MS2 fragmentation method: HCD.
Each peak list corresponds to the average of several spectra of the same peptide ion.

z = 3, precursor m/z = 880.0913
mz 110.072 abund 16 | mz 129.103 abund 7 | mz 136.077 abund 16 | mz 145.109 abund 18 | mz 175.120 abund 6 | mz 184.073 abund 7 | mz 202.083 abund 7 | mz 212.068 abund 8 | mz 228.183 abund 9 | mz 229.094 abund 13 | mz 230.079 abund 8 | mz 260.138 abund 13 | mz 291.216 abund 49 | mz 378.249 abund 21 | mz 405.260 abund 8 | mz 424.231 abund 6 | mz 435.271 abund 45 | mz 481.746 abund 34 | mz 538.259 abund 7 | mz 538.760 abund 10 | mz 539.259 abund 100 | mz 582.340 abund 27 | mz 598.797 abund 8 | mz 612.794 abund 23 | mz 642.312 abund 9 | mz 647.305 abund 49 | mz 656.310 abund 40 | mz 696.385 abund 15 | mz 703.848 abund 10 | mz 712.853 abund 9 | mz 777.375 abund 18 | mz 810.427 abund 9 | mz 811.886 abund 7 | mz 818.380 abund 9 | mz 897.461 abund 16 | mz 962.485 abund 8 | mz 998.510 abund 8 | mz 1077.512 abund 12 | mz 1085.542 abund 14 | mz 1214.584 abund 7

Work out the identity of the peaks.
145.109 [whole tag]; 184.073 [internal SN-H2O]; 202.083 [internal SN]; 229.094 [internal NN]; 230.079 [internal ND]; 260.138 [b(1)]; 291.216 [y(1)]; 378.249 [y(2)]; 424.231 [b(5)^2]; 435.271 [y(3)]; 481.746 [b(6)^2]; 539.259 [b(7)^2]; 582.340 [y(4)]; 612.794 [b(8)^2]; 647.305 [b(9)-H2O^2]; 656.310 [b(9)^2]; 696.385 [y(5)]; 703.848 [b(10)-H2O^2]; 712.853 [b(10)^2]; 777.375 [b(11)^2]; 810.427 [y(6)]; 811.886 [b(12)-H2O^2]; 897.461 [y(7)]; 962.485 [b(6)]; 998.510 [y(8)]; 1077.512 [b(7)]; 1085.542 [y(9)]; 1214.584 [y(10)]

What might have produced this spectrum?
(itraq4)-DSNK(itraq4)NDDFSLESTSNNFGSK(itraq4)
Conf.: 99%

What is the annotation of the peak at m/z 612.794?
The ion observed at m/z 612.794 is b(8)^2. It represents the first 8 residues (DSNKNDDF), charge 2+.

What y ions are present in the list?
y1, y2, y3, y4, y5, y6, y7, y8, y9 and y10.

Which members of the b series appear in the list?
b1, b5, b6, b7, b8, b9, b10 and b11.